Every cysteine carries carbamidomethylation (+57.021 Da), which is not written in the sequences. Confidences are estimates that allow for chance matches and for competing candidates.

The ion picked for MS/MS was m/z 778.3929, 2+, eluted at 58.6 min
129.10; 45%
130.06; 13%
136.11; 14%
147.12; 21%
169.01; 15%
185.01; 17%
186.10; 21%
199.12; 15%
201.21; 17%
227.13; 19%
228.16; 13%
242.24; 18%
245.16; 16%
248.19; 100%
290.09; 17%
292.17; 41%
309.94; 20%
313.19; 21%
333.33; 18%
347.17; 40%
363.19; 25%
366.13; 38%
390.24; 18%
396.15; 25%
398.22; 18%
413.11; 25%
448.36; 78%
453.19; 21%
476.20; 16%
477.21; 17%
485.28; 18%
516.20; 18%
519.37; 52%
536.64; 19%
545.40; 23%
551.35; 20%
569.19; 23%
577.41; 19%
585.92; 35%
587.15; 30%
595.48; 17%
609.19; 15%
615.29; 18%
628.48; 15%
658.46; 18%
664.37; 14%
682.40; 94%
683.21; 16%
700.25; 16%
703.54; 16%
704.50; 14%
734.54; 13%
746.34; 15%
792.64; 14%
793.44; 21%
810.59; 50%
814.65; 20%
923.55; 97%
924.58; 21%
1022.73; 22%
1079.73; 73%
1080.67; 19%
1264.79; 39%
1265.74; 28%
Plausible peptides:
- SGM(+15.99)GQGVLQYATVTK - 0.99
Mods: oxidation on M3
Formula: C66H110N18O23S
Monoisotopic mass: 1554.7712 Da
Intensity explained: 55%
Protein match: Cell wall protein PhiA (FOXG_18408, A0A0J9UHV8)
Residues: 110-124
Taxon: Fusarium oxysporum
Precursor neutral mass: 1554.771 Da
Order not fixed by the main ion series: S1-M3, G4-Q5
Fragment assignments: y1-H2O 129.10, Y immonium 136.11, y1 147.12, y2 248.19, b3 292.17, y3 347.17, y4 448.36, b5 477.21, b6-H2O 516.20, y5 519.37, b7-H2O 615.29, y6 682.40, y6 isotope 683.21, b8 746.34, y7-NH3 793.44, y7 810.59, y8 923.55, y8 isotope 924.58, y9 1022.73, y10 1079.73, y10 isotope 1080.67, y12 1264.79, y12 isotope 1265.74

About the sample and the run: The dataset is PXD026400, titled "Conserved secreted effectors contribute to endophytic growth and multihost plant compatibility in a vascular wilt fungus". Derived from Fusarium oxysporum f. sp. lycopersici 4287. Apoplastic fluid or culture filtrate concentrated on 3 kDa cutoff Amicon columns, separated by SDS-PAGE, gel pieces excised and in-gel trypsin digested; LC-MS/MS on LTQ Orbitrap Elite. For digestion, trypsin was used. Analysis was carried out on LTQ Orbitrap Elite. Fragments were measured at unit resolution, so match them within 0.5 m/z.